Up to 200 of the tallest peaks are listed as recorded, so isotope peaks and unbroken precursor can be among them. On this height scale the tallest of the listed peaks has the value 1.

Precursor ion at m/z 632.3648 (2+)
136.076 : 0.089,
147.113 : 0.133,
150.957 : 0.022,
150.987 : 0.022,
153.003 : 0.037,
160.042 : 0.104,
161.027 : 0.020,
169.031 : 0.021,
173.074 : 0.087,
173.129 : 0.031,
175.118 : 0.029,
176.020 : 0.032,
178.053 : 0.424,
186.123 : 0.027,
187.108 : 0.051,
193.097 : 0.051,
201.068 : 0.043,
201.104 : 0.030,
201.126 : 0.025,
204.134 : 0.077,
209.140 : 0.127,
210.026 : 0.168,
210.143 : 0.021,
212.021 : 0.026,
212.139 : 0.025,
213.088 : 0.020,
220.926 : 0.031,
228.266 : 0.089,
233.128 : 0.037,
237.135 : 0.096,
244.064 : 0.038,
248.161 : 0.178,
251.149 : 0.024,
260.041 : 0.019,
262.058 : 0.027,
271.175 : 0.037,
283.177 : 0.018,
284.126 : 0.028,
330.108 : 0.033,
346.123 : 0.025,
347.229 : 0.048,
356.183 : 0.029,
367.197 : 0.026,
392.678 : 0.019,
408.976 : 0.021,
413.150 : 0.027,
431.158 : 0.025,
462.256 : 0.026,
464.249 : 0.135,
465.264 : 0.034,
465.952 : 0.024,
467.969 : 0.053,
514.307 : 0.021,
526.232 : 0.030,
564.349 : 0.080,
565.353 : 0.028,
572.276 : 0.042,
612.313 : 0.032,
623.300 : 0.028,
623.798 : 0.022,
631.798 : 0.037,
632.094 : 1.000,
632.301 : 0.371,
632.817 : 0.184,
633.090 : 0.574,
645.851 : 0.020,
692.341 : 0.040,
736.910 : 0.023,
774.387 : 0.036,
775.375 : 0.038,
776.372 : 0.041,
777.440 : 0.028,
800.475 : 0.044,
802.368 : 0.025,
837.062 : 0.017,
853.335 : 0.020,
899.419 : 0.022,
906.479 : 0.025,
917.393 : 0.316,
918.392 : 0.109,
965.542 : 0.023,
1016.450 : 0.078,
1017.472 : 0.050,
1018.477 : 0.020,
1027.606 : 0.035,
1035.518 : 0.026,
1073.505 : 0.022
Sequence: HVHITLVPYGK 99%
Mods: none
Formula: C60H94N16O14
Calculated mass: 1262.7135 Da
Mass error: +1.2 ppm
Share of listed intensity explained: 15%
Observed mass: 1262.715 Da
Order not shown by the fragments: H1-V2, H3-I4, T5-V7
Peak identities: 136.076 (imm(Y)) | 147.113 (y1+) | 186.123 (y2-H2O+) | 187.108 (y2-NH3+) | 204.134 (y2+) | 209.140 (a2+) | 210.143 (a2+ iso1) | 237.135 (b2+) | 356.183 (b3-H2O+) | 367.197 (y3+) | 464.249 (y4+) | 514.307 (y9++) | 777.440 (y7+) | 800.475 (b7+) | 1027.606 (y9+)

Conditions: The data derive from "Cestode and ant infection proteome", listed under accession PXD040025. The sample derives from Temnothorax nylanderi. Enzyme: trypsin. The fragmentation method was HCD, and the measurements were made on Q Exactive HF.